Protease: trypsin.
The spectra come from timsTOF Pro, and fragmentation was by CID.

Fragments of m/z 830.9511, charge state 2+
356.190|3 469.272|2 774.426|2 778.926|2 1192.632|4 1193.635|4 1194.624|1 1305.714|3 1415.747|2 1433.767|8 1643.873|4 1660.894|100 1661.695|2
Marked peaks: 1192.632 (y10); 1305.714 (y11 +L); 1433.767 (y12 +Q); 356.190 (b3 +NIQ); 469.272 (b4 +L); 1415.747 (y12-H2O); 1193.635 (b11-NH3); 1660.894 (prec)
Shortlist:
- NIQLPTNTEKAYLR, weak, 60%
Precursor neutral mass: 1659.888 Da